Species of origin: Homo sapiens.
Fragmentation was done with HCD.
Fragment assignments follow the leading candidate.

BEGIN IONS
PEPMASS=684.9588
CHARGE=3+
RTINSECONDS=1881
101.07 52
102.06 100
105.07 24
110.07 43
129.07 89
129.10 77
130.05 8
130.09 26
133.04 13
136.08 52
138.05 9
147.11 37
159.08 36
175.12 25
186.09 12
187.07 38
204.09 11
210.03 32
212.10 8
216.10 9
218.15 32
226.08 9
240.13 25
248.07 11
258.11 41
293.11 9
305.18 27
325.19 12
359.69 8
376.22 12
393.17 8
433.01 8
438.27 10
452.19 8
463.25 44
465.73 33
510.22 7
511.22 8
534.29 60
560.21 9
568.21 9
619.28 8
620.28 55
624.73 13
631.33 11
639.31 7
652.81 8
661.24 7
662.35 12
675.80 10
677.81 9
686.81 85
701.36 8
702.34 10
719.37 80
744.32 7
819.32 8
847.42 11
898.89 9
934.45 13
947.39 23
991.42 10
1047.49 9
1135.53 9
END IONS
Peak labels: {"101.07": "a2", "102.06": "immonium E", "110.07": "immonium H", "129.07": "b2", "129.10": "y1-H2O", "130.09": "y1-NH3", "133.04": "immonium C(cam)", "136.08": "immonium Y", "147.11": "y1", "159.08": "int AS", "186.09": "int QG", "187.07": "int GE", "216.10": "int SQ", "218.15": "y2", "258.11": "b3", "293.11": "int EY", "305.18": "y3", "376.22": "y4", "463.25": "y5", "534.29": "y6", "560.21": "b10²⁺", "662.35": "y7", "701.36": "y8-H2O", "702.34": "y8-NH3", "719.37": "y8", "847.42": "y9", "934.45": "y10", "991.42": "y19²⁺", "1135.53": "y12"}
Match: AGEYEC(cam)HASNSQGQASASAK, 99%
Molecular formula: C81H125N27O34S
Theoretical neutral mass: 2051.8603 Da
Explained intensity: 64%
Bonds covered: 14 of 19
Stretches of unproven order: Y4-A8, S9-N10